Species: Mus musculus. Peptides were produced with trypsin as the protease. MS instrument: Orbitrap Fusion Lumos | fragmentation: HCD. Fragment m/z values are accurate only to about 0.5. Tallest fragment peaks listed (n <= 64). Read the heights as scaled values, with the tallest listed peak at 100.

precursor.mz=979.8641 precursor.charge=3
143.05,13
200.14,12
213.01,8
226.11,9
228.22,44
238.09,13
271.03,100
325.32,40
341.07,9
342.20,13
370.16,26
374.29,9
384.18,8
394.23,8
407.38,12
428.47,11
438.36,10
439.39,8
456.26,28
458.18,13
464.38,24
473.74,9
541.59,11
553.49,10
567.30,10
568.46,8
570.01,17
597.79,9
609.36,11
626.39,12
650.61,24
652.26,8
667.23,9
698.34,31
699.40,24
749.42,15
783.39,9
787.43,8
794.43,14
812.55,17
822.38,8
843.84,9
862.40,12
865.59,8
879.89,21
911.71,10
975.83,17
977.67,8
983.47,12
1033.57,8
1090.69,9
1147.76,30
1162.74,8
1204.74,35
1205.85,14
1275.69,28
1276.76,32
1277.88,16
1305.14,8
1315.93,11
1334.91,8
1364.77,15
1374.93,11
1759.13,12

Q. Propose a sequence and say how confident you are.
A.
1) (+43.01)-VQVPQVMLELPGTQVAGGDLLVGEGIFK	0.85
2) other	0.15

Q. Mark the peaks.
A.
mz,ion
143.05,b1
271.03,b2
342.20,a3
370.16,b3
407.38,y3
464.38,y4
567.30,a5
650.61,y6
749.42,y7
862.40,y8
879.89,y18++
975.83,y9
1090.69,y10
1147.76,y11
1162.74,b10-H2O
1204.74,y12
1205.85,y12 M+1
1275.69,y13
1334.91,b12
1374.93,y14

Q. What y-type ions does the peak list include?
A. y3, y4, y6, y7, y8, y9, y10, y11, y12, y13, y14 and y18.

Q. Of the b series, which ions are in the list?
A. b1, b2, b3 and b12.

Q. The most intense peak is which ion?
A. The peak at m/z 271.03 is the ion b2, which here means the first 2 residues (VQ), charge 1+.

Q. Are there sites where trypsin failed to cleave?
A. None were missed.